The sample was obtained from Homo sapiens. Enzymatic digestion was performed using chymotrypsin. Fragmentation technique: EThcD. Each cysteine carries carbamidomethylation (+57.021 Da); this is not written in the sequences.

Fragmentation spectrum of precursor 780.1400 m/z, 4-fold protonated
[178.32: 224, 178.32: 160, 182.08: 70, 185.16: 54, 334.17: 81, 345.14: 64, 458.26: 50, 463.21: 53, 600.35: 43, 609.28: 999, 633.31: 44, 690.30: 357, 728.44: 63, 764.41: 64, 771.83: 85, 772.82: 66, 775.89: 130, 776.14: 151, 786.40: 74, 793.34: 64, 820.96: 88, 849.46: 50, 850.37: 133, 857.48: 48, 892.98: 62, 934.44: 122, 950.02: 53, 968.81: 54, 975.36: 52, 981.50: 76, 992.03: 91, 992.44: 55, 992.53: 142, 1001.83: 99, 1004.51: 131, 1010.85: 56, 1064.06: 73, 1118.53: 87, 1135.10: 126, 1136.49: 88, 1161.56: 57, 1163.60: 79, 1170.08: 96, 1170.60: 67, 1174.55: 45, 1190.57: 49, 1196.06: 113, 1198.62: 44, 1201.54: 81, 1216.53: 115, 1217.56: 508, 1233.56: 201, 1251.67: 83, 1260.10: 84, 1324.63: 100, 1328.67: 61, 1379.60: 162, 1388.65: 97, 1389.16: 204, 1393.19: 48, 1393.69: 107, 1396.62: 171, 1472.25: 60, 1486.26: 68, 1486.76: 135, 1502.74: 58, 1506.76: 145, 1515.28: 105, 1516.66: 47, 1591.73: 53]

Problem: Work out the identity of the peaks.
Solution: 600.35 z5 | 728.44 z6 | 857.48 z7 | 1251.67 z11 | 764.41 z13(2+) | 820.96 z14(2+) | 849.46 z15(2+) | 892.98 z16(2+) | 992.03 z18(2+) | 1064.06 z20(2+) | 1135.10 z22(2+) | 1163.60 z23(2+) | 1328.67 z26(2+) | 1393.19 z27(2+) | 334.17 c2 | 463.21 c3 | 633.31 c5 | 793.34 c6 | 850.37 c7 | 992.44 c9 | 1136.49 c11 | 1591.73 c16 | 934.44 c18(2+) | 1196.06 c23(2+) | 1260.10 c24(2+) | 1324.63 c25(2+) | 1388.65 c26(2+) | 968.81 c27(3+) | 1001.83 c28(3+) | 775.89 prec-17(4+) | 776.14 prec-17(4+) 13C | 992.53 z18(2+) 13C | 1389.16 c26(2+) 13C | 1393.69 z27(2+) 13C

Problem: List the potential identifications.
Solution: CRELGCGAASGTPSGILYEPPAEKEQKVL
How sure: 99%

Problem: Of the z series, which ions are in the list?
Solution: z5, z6, z7, z11, z13, z14, z15, z16, z18, z20, z22, z23, z26 and z27.

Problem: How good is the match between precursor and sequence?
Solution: Using the theoretical m/z of 780.1390, one obtains an error of +1.2 ppm.

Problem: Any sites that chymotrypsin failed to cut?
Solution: No cut occurred after L4, L17 and Y18, so the count is 3.

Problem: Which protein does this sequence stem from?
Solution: CD5 antigen-like (CD5L, O43866), residues 62 to 90.